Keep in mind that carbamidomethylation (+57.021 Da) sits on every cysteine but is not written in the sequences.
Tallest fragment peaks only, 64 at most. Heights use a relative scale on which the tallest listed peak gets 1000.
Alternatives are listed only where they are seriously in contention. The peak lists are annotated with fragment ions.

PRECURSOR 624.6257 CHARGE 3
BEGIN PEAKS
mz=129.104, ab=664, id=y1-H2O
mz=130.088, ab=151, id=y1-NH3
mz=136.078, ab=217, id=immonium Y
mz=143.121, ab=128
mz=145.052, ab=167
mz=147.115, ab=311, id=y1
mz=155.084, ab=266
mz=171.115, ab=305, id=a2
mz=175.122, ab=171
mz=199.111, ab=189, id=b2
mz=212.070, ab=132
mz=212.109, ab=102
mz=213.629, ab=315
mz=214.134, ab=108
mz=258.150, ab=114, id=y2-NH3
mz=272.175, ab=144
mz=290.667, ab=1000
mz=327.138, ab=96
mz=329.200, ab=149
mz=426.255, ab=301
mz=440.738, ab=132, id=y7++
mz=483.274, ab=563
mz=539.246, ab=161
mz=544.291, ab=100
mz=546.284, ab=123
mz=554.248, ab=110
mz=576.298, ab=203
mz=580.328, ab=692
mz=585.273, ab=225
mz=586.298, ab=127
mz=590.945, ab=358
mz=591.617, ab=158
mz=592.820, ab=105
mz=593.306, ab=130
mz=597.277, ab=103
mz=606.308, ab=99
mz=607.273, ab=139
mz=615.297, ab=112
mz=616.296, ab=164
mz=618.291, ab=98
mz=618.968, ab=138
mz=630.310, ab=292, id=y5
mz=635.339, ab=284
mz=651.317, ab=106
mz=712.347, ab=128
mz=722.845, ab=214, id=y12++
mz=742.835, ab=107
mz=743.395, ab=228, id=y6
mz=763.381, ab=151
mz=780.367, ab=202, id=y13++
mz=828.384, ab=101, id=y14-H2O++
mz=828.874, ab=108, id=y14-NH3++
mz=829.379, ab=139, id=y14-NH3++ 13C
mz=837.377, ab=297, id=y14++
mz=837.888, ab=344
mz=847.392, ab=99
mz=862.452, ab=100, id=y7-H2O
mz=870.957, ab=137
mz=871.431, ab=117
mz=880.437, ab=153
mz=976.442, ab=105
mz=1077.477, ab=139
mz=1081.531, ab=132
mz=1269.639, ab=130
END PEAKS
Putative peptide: TPNDGSYEQHISHMQK (90%)
Mods: none | Chemical formula: C78H118N24O28S | Calculated monoisotopic mass: 1870.8268 Da | Precursor error: +15.2 ppm | Matched intensity: 29% | Bonds covered: 7 of 15 | Protein's organism: Homo sapiens

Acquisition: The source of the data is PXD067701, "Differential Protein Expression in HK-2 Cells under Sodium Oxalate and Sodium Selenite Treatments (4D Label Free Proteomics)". Species of origin: Homo sapiens. Conditions of this sample: strain: HK-2; material: cells; treatment: sodium oxalate. The protease used was trypsin. Acquired on Q Exactive with HCD.